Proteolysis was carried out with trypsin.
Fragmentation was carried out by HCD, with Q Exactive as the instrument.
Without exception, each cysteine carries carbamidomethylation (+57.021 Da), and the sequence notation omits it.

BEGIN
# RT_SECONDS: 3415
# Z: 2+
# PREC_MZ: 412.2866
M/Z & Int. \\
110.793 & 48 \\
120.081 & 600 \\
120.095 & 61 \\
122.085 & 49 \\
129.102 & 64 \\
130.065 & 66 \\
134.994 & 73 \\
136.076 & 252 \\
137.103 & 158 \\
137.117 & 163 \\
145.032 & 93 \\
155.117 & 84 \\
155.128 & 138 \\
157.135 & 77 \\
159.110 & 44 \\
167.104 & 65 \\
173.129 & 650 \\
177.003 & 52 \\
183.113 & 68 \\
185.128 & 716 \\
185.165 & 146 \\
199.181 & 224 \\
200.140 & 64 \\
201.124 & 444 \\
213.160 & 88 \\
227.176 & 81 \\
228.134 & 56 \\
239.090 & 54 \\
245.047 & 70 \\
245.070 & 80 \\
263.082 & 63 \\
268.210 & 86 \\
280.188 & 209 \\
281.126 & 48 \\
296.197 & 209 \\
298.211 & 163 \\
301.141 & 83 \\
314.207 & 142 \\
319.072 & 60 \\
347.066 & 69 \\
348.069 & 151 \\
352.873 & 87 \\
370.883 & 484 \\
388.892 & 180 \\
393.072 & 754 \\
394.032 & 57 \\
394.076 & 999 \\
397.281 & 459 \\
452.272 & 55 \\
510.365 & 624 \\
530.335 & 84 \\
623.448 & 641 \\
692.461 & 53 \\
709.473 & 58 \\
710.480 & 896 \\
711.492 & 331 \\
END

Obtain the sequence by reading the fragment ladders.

Charge 2+ and m/z 412.2866 put the neutral mass of the precursor at 822.559 Da.

y fragments, read from the C-terminus, starting with one water and one proton (19.018):
y1 185.128: +166.110 = R(+10.01)
y2 298.211: +113.083 = L/I
y3 397.281: +99.070 = V
y4 510.365: +113.084 = L/I
y5 623.448: +113.083 = L/I
y6 710.480: +87.032 = S
How far from the last y ion to MH+? 113.09 = L/I

b series, N-terminal end first, starting from the mass of a proton (1.007):
b2 201.124: +200.117 = a gap that could be L/I + S, or T + V
b3 314.207: +113.083 = L/I

Match = LSLLVLR[+10.0083], mass (calc.) = 822.557 Da. These steps cannot tell L from I.

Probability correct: 99%
Labelled peaks:
710.480 y6
185.128 y1
173.129 a2
623.448 y5
510.365 y4
397.281 y3
201.124 b2
199.181 int LL-CO
296.197 b3-H2O
298.211 y2
185.165 int LV-CO
314.207 b3
213.160 int LV
227.176 int LL
183.113 b2-H2O